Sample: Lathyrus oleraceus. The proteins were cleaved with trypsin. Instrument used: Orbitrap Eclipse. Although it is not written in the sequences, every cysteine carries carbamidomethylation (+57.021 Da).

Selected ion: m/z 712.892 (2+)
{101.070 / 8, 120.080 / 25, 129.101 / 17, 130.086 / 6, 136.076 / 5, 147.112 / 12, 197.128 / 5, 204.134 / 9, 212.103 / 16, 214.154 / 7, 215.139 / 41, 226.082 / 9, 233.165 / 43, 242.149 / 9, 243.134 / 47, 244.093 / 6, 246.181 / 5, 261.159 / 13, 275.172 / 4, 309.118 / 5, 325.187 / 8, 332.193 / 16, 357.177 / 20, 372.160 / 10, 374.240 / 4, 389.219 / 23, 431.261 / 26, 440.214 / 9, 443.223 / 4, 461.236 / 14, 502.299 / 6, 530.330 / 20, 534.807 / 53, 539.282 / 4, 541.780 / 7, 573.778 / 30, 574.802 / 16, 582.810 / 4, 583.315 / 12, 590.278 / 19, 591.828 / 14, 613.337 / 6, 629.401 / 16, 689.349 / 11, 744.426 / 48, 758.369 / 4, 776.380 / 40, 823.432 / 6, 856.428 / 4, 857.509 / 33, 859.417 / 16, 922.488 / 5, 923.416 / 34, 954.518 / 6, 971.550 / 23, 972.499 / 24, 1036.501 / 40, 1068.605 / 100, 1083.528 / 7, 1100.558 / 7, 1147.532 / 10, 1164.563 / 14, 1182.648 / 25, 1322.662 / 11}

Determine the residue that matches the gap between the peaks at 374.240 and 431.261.
The step is 57.021; glycine (G) has residue mass 57.021 and matches it.

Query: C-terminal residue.
K, lysine.

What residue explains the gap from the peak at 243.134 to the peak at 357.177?
The spacing comes out at 114.043. That corresponds to asparagine (N), residue mass 114.043.

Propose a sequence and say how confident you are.
LENPNLDVVGGAVK
Conf.: secure, 99%
Alternatives: -

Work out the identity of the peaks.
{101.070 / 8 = unknown, 120.080 / 25 = unknown, 129.101 / 17 = y1-H2O, 130.086 / 6 = y1-NH3, 136.076 / 5 = unknown, 147.112 / 12 = y1, 197.128 / 5 = unknown, 204.134 / 9 = unknown, 212.103 / 16 = int. NP, 214.154 / 7 = unknown, 215.139 / 41 = a2, 226.082 / 9 = int. EN-H2O, 233.165 / 43 = unknown, 242.149 / 9 = unknown, 243.134 / 47 = b2, 244.093 / 6 = int. EN, 246.181 / 5 = y2, 261.159 / 13 = unknown, 275.172 / 4 = unknown, 309.118 / 5 = unknown, 325.187 / 8 = int. PNL, 332.193 / 16 = unknown, 357.177 / 20 = b3, 372.160 / 10 = unknown, 374.240 / 4 = y4, 389.219 / 23 = unknown, 431.261 / 26 = y5, 440.214 / 9 = int. PNLD, 443.223 / 4 = unknown, 461.236 / 14 = unknown, 502.299 / 6 = unknown, 530.330 / 20 = y6, 534.807 / 53 = y11++, 539.282 / 4 = int. PNLDV, 541.780 / 7 = unknown, 573.778 / 30 = unknown, 574.802 / 16 = unknown, 582.810 / 4 = unknown, 583.315 / 12 = y12-NH3++, 590.278 / 19 = unknown, 591.828 / 14 = y12++, 613.337 / 6 = unknown, 629.401 / 16 = y7, 689.349 / 11 = unknown, 744.426 / 48 = y8, 758.369 / 4 = unknown, 776.380 / 40 = unknown, 823.432 / 6 = unknown, 856.428 / 4 = unknown, 857.509 / 33 = y9, 859.417 / 16 = unknown, 922.488 / 5 = unknown, 923.416 / 34 = unknown, 954.518 / 6 = y10-NH3, 971.550 / 23 = y10, 972.499 / 24 = unknown, 1036.501 / 40 = unknown, 1068.605 / 100 = y11, 1083.528 / 7 = unknown, 1100.558 / 7 = unknown, 1147.532 / 10 = unknown, 1164.563 / 14 = unknown, 1182.648 / 25 = y12, 1322.662 / 11 = unknown}
Apparently also in the isolation window: FLQLM(ox)SVEEGAGK (2+), giving y2 at 204.13, b2 at 261.16, y3 at 275.17, y4 at 332.19, b3 at 389.22, y5 at 461.24, b4 at 502.30, y6 at 590.28, y7 at 689.35, y8 at 776.38, y9 at 923.42, y10 at 1036.50, y11 at 1164.56